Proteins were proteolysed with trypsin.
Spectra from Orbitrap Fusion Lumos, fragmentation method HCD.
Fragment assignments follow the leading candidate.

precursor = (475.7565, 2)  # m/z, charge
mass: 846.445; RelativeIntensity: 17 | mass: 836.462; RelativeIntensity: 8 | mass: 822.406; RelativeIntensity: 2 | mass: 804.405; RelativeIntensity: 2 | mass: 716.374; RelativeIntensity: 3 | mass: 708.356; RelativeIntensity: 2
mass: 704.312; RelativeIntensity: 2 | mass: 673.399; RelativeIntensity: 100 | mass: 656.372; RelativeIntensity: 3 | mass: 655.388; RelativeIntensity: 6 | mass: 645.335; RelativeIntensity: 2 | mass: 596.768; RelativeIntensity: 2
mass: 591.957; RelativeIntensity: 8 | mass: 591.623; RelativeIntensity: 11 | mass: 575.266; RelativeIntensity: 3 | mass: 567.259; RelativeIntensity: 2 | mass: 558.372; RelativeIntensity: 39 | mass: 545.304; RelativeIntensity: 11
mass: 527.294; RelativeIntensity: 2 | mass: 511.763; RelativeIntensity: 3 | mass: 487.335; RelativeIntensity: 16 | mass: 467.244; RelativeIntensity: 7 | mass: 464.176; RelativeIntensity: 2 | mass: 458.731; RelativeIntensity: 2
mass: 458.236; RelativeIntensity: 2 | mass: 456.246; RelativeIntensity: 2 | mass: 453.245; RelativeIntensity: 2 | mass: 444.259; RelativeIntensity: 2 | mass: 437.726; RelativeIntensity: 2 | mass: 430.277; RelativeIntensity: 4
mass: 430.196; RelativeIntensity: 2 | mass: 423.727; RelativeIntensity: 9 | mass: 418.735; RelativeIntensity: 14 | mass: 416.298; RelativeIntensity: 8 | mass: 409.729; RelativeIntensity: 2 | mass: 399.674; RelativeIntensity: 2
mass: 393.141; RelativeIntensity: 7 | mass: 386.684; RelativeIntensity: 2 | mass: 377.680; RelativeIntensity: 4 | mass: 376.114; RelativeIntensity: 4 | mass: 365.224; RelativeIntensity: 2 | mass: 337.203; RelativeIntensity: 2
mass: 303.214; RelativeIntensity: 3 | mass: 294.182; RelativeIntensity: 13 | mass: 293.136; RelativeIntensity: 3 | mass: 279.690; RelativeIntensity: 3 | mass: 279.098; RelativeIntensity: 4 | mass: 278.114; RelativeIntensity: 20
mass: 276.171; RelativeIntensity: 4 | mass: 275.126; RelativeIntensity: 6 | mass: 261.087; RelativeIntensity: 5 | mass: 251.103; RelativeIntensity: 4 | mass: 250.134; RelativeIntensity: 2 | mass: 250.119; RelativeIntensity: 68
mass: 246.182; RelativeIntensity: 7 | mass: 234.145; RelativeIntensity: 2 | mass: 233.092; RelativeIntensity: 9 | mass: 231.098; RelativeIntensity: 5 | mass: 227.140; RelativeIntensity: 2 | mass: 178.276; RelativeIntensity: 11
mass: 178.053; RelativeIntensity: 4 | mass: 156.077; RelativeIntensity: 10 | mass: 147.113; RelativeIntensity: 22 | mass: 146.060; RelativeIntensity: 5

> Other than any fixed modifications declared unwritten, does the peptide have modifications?
No, none to report.

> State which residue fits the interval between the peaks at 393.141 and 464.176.
Gap: 71.035 | Match: alanine (A) | Residue mass: 71.037

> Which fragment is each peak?
147.11 is y1 | 250.12 is a2 | 251.10 is YD-CO internal | 261.09 is b2-NH3 | 278.11 is b2 | 279.10 is YD internal | 279.69 is y5++ | 303.21 is y2 | 337.20 is y6++ | 376.11 is b3-NH3 | 393.14 is b3 | 409.73 is y7-H2O++ | 416.30 is y3 | 418.74 is y7++ | 464.18 is b4 | 467.24 is parent-NH3++ | 487.34 is y4 | 558.37 is y5 | 655.39 is y6-H2O | 656.37 is y6-NH3 | 673.40 is y6 | 804.41 is b7 | 836.46 is y7

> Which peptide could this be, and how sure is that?
  NYDAALRK [0.99]

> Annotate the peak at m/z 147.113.
Assignment for m/z 147.113: y1, i.e. the last residue (K), charge 1+.